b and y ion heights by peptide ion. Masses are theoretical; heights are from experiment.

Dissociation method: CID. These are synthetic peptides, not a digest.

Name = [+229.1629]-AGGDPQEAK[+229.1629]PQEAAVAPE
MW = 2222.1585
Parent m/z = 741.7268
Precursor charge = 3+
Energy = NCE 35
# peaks
245.113 : 13 [y2]
316.150 : 9 [y3]
530.277 : 1 [b4]
656.867 : 18 [b9(2+)]
686.336 : 1 [y7]
705.393 : 2 [b10(2+)]
769.422 : 1 [b11(2+)]
798.925 : 1 [y13(2+)]
833.944 : 3 [b12(2+)]
869.462 : 4 [b13(2+)]
904.981 : 9 [b14(2+)]
911.447 : 4 [y9]
954.515 : 54 [b15(2+)]
955.468 : 60 [b8]
990.034 : 100 [b16(2+)]
END

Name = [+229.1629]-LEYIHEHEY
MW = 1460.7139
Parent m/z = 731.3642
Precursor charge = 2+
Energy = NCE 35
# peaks
343.254 : 1 [b1]
443.255 : 4 [b5(2+)]
448.183 : 13 [y3]
472.297 : 4 [b2]
507.777 : 10 [b6(2+)]
576.306 : 32 [b7(2+)]
577.225 : 20 [y4]
635.360 : 8 [b3]
640.827 : 100 [b8(2+)]
714.284 : 7 [y5]
748.444 : 14 [b4]
827.368 : 1 [y6]
885.503 : 17 [b5]
990.432 : 2 [y7]
1014.546 : 34 [b6]
1119.474 : 1 [y8]
1151.605 : 1 [b7]
END

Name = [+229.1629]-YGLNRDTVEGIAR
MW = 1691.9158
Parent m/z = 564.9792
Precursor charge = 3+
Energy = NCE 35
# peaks
175.119 : 12 [y1]
246.156 : 4 [y2]
322.690 : 1 [y6(2+)]
359.240 : 2 [y3]
393.234 : 9 [b1]
416.262 : 62 [y4]
417.245 : 45 [b5(2+)]
430.727 : 1 [y8(2+)]
450.255 : 42 [b2]
474.759 : 70 [b6(2+)]
508.778 : 6 [y9(2+)]
525.282 : 18 [b7(2+)]
545.304 : 52 [y5]
574.817 : 6 [b8(2+)]
622.341 : 5 [y11(2+)]
639.338 : 86 [b9(2+)]
644.373 : 22 [y6]
650.852 : 25 [y12(2+)]
667.849 : 54 [b10(2+)]
677.382 : 18 [b4]
724.391 : 100 [b11(2+)]
745.420 : 49 [y7]
759.909 : 66 [b12(2+)]
860.447 : 25 [y8]
1334.690 : 3 [b10]
END

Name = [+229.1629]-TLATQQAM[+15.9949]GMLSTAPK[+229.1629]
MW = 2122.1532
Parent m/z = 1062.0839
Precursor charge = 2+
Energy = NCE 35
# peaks
376.276 : 11 [y1]
444.302 : 11 [b2]
473.328 : 100 [y2]
515.339 : 17 [b3]
544.366 : 17 [y3]
616.387 : 11 [b4]
645.413 : 11 [y4]
732.445 : 28 [y5]
744.445 : 17 [b5]
845.529 : 22 [y6]
872.504 : 28 [b6]
943.541 : 28 [b7]
976.570 : 6 [y7]
1033.591 : 39 [y8]
1090.576 : 11 [b8]
1180.627 : 11 [y9]
1251.664 : 11 [y10]
1278.638 : 11 [b10]
1379.722 : 6 [y11]
1391.722 : 17 [b11]
1478.754 : 6 [b12]
1608.829 : 6 [y13]
1650.839 : 22 [b14]
END

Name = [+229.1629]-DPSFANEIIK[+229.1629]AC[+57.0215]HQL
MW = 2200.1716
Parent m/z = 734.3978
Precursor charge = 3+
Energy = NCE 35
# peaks
260.160 : 3 [y2]
345.197 : 19 [b1]
397.219 : 10 [y3]
493.276 : 5 [y6(2+)]
529.282 : 5 [b3]
549.818 : 10 [y7(2+)]
557.250 : 10 [y4]
606.360 : 8 [y8(2+)]
628.287 : 17 [y5]
670.882 : 6 [y9(2+)]
676.350 : 21 [b4]
747.387 : 14 [b5]
763.422 : 2 [y11(2+)]
787.453 : 100 [b10(2+)]
822.972 : 73 [b11(2+)]
836.956 : 5 [y12(2+)]
861.430 : 8 [b6]
880.472 : 3 [y13(2+)]
902.987 : 81 [b12(2+)]
928.998 : 19 [y14(2+)]
971.516 : 38 [b13(2+)]
985.545 : 22 [y6]
990.473 : 25 [b7]
1098.629 : 16 [y7]
1103.557 : 11 [b8]
1211.713 : 3 [y8]
1216.641 : 5 [b9]
END